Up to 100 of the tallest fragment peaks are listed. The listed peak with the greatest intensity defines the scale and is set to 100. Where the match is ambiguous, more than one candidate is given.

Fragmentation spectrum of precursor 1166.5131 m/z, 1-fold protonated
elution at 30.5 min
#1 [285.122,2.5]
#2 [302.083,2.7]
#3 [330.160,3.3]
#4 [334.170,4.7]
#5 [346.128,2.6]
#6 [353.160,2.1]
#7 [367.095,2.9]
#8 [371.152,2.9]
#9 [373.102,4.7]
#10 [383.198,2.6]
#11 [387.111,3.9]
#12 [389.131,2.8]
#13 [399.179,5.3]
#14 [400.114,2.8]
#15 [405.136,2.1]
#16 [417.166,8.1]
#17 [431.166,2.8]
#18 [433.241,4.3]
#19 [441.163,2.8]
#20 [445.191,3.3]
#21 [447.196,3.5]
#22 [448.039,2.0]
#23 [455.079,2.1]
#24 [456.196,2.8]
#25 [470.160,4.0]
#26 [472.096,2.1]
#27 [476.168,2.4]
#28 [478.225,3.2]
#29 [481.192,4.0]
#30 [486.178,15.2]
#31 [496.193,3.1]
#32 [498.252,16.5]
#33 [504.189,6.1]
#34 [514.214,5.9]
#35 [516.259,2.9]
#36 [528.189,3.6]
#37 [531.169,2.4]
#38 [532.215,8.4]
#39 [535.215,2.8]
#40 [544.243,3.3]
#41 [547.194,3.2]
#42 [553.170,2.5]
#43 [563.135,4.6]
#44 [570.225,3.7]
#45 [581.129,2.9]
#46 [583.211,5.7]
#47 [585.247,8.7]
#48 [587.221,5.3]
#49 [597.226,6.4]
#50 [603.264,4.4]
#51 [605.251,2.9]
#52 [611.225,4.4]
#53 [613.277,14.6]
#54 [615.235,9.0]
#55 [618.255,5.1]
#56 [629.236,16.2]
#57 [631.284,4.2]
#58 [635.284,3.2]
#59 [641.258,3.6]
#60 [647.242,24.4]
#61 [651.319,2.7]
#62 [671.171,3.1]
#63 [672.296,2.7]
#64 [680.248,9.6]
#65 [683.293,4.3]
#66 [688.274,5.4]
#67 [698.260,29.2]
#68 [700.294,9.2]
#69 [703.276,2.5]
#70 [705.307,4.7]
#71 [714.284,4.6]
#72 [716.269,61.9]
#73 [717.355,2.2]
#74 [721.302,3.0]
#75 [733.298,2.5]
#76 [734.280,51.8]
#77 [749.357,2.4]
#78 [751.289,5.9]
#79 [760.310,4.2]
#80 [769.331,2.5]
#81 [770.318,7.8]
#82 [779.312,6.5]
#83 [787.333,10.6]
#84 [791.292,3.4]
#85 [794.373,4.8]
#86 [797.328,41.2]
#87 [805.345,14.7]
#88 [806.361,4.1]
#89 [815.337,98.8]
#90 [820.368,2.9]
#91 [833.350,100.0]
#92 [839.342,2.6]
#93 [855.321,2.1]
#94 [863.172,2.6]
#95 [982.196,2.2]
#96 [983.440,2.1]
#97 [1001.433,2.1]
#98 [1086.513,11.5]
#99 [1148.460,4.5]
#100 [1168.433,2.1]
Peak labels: 833.350: b8, 815.337: b8-H2O, 716.269: b7-H2O, 734.280: b7, 647.242: b6, 629.236: b6-H2O, 805.345: a8, 532.215: b5, 514.214: b5-H2O, 399.179: int(DSVP), 334.170: y3, 1148.460: precursor-H2O, 433.241: y4, 806.361: a8 iso1, 445.191: b4, 330.160: b3, 635.284: y6, 431.166: int(EVDS), 1001.433: b10, 983.440: b10-H2O
Matches:
1) TEVDSDSVPAF - 0.99
Elemental formula: C50H75N11O21
Backbone bonds with an ion: 7 of 10
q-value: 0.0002
Observed mass: 1165.506 Da
Order not fixed by the main ion series: T1-V3, P9-A10

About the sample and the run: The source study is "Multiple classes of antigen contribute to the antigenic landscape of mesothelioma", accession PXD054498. This sample is of Homo sapiens origin. Recorded for this sample: material: pleural effusion cells; clinical group: epithelioid malignant pleural mesothelioma; extract: HLA class I peptides (W6/32 immunoprecipitation). Peptides analyzed as is, no protease digest. Acquisition instrument: Bruker Daltonics timsTOF series.